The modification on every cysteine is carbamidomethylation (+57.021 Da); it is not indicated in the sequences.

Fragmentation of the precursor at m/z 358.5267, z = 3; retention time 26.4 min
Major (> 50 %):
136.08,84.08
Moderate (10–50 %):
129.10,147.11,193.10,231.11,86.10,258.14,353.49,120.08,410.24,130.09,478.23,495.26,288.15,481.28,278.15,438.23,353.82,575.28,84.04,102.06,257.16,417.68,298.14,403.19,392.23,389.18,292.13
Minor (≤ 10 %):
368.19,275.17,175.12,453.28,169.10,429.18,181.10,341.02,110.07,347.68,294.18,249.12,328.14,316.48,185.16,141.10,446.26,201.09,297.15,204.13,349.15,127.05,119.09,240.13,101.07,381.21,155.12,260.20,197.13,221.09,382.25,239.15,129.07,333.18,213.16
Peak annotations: {"84.08": "K-17 immonium", "129.10": "y1-18", "147.11": "y1", "86.10": "L/I immonium", "410.24": "b4-18", "130.09": "y1-17", "478.23": "y4", "288.15": "y5^2", "481.28": "b5-18", "278.15": "y2", "575.28": "y5", "84.04": "E-18 immonium", "102.06": "a1", "298.14": "b3-17", "389.18": "y3-18", "429.18": "int PAEM", "297.15": "b3-18", "240.13": "int APA"}
Potential peptides:
  EGKLAPAEMK	90%
Molecular formula: C46H80N12O15S
Share of listed intensity explained: 42%
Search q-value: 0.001
From protein: Dihydrolipoamide acetyltransferase component of pyruvate dehydrogenase complex (BATR1942_05070, A0ABM5LW19)
Residues: 347-356

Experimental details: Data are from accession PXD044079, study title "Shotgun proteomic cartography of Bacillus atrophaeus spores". The sample was sourced from Bacillus atrophaeus ATCC 9372. The sample: strain: ATCC 9372; material: spores; extract: SDS-PAGE single band, trypsin digest. The digestion used trypsin. Spectra were acquired on Q Exactive HF.